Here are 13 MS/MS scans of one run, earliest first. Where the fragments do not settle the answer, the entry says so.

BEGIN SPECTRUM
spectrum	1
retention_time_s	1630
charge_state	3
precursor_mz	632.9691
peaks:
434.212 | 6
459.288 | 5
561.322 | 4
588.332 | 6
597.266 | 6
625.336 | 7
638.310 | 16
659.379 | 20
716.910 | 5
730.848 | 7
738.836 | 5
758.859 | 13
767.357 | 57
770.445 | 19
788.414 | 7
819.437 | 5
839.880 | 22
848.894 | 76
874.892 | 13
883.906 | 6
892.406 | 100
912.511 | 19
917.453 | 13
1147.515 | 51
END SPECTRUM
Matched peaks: nothing assigned
Rank 1: no confident match

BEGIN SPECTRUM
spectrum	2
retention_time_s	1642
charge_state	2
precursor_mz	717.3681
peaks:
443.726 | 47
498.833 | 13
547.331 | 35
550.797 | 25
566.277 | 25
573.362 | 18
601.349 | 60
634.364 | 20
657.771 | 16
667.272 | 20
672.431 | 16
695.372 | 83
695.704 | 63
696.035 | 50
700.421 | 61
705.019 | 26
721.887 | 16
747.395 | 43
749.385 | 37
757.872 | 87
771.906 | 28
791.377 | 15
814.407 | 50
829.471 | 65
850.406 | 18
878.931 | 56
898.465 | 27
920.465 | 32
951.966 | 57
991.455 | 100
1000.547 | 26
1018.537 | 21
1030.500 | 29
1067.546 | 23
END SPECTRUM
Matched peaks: nothing assigned
Rank 1: not identified

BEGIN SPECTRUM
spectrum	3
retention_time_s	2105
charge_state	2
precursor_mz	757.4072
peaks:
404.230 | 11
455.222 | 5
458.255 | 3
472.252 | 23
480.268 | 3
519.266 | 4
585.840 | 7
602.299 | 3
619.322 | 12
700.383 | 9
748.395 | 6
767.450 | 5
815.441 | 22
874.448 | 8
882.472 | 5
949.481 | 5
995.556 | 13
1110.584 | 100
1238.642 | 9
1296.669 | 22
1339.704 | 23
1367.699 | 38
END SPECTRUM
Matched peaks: nothing assigned
Rank 1: unassigned

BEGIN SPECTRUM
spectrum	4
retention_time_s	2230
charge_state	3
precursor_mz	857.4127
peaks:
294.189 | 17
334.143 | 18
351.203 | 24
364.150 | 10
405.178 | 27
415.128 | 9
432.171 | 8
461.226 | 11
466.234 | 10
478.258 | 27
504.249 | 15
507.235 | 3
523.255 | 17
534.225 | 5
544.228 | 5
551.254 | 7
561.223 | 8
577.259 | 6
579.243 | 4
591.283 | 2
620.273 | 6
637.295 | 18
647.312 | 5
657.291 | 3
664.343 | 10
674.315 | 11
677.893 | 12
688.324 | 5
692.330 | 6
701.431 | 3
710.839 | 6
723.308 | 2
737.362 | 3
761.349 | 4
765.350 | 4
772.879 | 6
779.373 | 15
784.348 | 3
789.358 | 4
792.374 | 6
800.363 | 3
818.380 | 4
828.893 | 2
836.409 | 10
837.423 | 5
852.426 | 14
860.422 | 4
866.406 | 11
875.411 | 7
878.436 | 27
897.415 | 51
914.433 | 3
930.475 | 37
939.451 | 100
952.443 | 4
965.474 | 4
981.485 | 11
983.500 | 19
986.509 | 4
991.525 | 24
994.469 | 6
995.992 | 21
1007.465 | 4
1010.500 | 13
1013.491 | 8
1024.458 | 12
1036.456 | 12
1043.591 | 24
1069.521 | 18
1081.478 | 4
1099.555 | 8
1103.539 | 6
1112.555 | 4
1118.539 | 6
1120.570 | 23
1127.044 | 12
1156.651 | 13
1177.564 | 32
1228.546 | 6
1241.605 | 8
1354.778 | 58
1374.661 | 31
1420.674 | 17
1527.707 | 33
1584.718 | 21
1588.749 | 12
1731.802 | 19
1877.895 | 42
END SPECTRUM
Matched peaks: nothing assigned
Rank 1: no reliable match

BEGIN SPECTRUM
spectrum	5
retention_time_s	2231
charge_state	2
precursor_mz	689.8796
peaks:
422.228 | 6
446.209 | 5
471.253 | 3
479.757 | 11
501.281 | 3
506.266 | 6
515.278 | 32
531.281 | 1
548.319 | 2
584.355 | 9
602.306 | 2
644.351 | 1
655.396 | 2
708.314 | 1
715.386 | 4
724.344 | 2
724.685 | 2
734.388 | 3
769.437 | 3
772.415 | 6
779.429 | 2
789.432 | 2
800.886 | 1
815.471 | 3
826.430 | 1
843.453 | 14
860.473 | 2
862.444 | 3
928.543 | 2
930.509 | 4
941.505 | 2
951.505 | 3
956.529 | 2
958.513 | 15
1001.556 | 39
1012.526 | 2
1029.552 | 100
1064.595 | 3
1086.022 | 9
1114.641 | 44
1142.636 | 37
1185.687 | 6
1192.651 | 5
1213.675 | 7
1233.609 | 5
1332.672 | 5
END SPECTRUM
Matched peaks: nothing assigned
Rank 1: not identified
Part of the spectrum fits: ITADDAPGETWHMVFSHQGEIPYR/4 at m/z 690.08, with y4 548.32, y6 734.39, y7 862.44, y10 1233.61, y11 1332.67

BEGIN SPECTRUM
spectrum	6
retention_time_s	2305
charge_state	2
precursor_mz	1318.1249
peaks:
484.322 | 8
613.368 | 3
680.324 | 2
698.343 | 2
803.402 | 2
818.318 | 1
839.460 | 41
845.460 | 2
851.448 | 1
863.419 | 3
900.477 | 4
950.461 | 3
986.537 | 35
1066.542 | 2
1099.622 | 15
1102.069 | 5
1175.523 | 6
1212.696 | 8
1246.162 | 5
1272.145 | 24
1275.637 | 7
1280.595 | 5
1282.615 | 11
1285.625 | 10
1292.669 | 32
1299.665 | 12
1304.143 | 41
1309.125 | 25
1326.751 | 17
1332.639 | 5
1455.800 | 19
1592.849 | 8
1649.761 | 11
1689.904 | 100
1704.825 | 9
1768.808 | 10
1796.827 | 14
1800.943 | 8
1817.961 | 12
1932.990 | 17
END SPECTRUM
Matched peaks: nothing assigned
Rank 1: no reliable match

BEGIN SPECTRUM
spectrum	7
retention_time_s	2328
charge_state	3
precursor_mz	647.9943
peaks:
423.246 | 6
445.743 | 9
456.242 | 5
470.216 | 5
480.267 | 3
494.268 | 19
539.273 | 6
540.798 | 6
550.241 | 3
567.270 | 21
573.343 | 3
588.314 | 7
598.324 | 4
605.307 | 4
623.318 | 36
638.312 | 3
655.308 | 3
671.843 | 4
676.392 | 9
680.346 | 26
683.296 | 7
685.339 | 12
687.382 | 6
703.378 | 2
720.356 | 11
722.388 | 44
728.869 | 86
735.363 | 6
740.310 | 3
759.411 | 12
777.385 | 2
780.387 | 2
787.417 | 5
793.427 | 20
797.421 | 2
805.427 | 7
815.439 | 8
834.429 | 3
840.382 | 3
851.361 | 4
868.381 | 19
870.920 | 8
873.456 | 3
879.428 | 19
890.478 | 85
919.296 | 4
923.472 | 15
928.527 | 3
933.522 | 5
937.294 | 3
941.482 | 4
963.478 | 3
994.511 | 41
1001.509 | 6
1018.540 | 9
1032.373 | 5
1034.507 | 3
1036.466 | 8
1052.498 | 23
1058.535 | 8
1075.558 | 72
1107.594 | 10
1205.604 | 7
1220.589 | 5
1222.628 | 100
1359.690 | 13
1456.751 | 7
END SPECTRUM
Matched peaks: nothing assigned
Rank 1: unidentified

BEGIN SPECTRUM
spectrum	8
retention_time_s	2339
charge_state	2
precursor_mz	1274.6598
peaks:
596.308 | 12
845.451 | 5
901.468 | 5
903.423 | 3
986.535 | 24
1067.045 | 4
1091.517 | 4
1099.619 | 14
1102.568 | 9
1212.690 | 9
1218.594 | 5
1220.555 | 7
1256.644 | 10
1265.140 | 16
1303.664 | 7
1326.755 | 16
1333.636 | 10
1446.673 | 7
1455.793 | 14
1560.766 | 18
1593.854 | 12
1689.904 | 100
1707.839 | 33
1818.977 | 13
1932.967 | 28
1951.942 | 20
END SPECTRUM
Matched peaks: nothing assigned
Rank 1: unassigned

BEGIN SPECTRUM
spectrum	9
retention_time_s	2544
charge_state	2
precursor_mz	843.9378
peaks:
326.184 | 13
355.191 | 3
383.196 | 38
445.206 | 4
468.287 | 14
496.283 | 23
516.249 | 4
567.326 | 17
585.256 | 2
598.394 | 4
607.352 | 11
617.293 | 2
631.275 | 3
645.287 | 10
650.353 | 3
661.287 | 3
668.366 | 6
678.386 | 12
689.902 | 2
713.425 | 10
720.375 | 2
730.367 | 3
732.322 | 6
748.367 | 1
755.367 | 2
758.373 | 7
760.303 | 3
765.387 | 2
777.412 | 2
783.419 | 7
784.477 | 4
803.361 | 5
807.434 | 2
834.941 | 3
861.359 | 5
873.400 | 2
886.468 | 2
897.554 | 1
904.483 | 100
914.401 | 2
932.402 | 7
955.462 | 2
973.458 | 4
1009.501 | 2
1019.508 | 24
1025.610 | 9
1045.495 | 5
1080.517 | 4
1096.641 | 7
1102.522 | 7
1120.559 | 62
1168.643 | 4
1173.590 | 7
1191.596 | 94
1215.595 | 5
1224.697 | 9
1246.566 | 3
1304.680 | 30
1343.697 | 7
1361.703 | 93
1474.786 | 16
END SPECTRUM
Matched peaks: nothing assigned
Rank 1: unknown

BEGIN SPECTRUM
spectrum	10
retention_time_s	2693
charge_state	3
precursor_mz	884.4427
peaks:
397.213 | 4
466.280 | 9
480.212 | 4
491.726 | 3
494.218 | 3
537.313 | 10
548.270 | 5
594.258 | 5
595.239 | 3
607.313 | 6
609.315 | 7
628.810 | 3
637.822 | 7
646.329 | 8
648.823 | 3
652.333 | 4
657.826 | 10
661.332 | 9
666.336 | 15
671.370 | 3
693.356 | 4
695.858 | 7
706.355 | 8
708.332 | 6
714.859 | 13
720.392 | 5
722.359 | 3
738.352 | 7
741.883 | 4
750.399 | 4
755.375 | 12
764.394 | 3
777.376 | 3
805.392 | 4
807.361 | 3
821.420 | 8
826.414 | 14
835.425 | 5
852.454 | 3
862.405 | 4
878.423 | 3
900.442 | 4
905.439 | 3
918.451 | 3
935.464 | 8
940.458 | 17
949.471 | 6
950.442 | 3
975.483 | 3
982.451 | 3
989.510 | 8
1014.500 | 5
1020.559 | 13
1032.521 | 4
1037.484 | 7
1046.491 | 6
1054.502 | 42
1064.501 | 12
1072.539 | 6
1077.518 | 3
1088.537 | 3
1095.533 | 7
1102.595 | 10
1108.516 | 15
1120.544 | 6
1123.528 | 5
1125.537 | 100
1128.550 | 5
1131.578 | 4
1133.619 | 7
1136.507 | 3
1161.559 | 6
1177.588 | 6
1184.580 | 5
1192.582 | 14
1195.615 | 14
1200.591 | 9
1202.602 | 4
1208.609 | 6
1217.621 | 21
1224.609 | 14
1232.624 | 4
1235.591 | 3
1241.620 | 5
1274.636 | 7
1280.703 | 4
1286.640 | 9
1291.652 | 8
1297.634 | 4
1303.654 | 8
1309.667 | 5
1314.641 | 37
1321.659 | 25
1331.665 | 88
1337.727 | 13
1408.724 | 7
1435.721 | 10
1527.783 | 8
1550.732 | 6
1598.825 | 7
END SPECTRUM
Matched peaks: nothing assigned
Rank 1: none found

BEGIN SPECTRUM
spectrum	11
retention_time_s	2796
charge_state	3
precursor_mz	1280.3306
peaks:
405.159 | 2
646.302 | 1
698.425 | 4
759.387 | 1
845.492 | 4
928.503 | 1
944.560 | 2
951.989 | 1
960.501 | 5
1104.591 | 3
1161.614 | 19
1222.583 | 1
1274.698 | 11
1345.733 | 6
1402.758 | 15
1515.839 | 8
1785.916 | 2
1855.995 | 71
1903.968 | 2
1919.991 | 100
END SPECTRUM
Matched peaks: nothing assigned
Rank 1: no confident match

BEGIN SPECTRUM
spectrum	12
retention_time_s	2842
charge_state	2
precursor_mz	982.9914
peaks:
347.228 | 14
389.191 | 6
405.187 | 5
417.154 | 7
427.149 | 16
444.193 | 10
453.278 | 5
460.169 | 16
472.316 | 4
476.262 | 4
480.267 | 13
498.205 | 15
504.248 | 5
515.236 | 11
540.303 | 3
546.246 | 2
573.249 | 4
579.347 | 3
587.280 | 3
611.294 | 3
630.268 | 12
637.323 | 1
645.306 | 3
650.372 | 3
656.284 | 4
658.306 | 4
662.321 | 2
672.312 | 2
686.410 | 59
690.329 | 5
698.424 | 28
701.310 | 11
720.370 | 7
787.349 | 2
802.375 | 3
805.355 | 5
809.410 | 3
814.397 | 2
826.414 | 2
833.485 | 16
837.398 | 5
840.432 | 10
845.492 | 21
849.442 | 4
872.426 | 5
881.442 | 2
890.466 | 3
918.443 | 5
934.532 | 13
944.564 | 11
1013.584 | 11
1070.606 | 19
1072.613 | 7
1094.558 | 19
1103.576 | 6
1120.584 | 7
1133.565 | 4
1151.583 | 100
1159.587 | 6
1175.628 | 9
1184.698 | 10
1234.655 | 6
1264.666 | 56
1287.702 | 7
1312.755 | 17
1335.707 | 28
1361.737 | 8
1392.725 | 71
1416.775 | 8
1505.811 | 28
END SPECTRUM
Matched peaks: nothing assigned
Rank 1: unidentified

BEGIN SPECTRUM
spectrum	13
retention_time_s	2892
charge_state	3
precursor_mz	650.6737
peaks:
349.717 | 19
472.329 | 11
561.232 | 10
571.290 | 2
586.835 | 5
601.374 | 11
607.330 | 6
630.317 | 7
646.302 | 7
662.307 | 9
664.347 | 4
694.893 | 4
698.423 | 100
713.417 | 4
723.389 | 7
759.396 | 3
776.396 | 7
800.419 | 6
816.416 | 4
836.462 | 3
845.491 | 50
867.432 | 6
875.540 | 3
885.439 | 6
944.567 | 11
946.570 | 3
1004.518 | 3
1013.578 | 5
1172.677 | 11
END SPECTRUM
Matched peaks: nothing assigned
Rank 1: no confident match

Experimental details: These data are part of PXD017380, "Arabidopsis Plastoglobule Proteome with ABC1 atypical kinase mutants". Sample from Arabidopsis thaliana. Digestion of the proteins employed trypsin. The mass spectrometer used for acquisition was Q Exactive.